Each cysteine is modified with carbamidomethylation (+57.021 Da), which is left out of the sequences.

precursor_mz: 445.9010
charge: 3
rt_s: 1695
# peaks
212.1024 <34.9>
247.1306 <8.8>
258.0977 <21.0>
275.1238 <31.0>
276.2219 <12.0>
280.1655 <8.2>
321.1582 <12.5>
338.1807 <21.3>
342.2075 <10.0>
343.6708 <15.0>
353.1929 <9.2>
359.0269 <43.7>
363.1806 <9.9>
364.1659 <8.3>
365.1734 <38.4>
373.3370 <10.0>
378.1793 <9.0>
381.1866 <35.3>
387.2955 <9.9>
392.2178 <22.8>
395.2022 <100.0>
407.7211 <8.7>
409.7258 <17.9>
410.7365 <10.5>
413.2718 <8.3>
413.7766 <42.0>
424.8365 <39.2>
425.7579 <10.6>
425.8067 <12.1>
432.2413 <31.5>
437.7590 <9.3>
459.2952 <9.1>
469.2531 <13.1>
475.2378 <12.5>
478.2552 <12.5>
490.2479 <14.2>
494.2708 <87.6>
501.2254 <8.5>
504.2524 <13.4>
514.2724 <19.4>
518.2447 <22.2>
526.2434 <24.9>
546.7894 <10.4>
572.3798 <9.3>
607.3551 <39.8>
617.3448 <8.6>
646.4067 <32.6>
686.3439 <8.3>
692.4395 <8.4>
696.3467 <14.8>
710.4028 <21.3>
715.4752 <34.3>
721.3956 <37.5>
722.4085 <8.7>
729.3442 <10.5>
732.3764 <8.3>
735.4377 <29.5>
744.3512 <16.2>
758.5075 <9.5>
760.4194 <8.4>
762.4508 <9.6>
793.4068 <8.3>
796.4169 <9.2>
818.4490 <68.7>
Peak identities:
ion	m/z
y2 +YR	338.1807
y3 +G	395.2022
y4 +V	494.2708
y5 +I	607.3551
y6 +N	721.3956
y7 +P	818.4490
y7++	409.7258
y8++ +H	478.2552
y9++ +H	546.7894
b3 +[+43.0058]-SLH	381.1866
b4 +H	518.2447
b6 +PN	729.3442
b6++	365.1734
y2-NH3	321.1582
y3-NH3	378.1793
a3	353.1929
a4	490.2479
internal PN	212.1024
internal HH-CO	247.1306
internal HH	275.1238
Candidate: [+43.0058]-SLHHPNIVGYR - 0.99
Mods: carbamylation on the N-terminus
Elemental formula: C59H90N20O16
From protein: Lymphokine-activated killer T-cell-originated protein kinase (PBK, Q96KB5)
Residues: 91-101
Organism: Homo sapiens
Measured neutral mass: 1334.681 Da
Residues whose order the peaks leave open: S1-L2, Y10-R11

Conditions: The sample was prepared from Homo sapiens. Sample details: strain: BT-474; material: cultured breast cancer cells; extract: full proteome, hydrophilic strong anion exchange fractionation; fraction: 2. Peptides were generated by digestion with trypsin. Dissociation method: HCD.